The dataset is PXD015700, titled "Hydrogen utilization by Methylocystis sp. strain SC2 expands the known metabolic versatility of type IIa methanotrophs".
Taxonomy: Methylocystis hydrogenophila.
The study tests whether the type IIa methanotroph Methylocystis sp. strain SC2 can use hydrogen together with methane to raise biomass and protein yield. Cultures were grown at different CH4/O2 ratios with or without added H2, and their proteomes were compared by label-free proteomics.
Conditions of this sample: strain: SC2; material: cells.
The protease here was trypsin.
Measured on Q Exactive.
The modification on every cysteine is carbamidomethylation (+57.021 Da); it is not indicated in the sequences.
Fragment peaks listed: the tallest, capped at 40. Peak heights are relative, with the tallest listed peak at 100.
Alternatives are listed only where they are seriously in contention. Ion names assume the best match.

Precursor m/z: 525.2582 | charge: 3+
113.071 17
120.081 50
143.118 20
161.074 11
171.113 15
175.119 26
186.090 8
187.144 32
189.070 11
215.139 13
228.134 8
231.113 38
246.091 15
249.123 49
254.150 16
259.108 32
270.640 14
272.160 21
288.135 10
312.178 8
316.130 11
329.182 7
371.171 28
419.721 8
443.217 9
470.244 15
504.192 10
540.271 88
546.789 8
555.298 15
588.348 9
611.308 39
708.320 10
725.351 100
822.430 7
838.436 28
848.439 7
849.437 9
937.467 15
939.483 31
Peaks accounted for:
  175.119 y1+ +R
  312.178 y2+ +H
  443.217 y3+ +M
  540.271 y4+ +P
  270.640 y4++
  611.308 y5+ +A
  725.351 y6+ +N
  838.436 y7+ +I
  419.721 y7++
  939.483 y8+ +T
  470.244 y8++
  555.298 y10++ +GL
  708.320 y6-NH3+
  546.789 y10-NH3++
  259.108 b2-H2O+
  316.130 b3-H2O+
  504.192 b5-H2O+
  249.123 a2+
  143.118 GL-CO internal
  161.074 GM-CO internal
  171.113 GL internal
  187.144 LT-CO internal
  189.070 GM internal
  215.139 LT internal
  228.134 IN internal
  246.091 GMG internal
  254.150 GLT-H2O internal
  272.160 GLT internal
  329.182 TIN internal
  120.081 imm F
Assignment: EFGMGLTINAPMHR
ID confidence: confident
Lower-ranked matches: none close
Mods: none | Formula: C68H108N20O19S2 | Explained intensity: 83% | Bond coverage: 9 of 13 | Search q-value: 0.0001 | Measured neutral mass: 1572.753 Da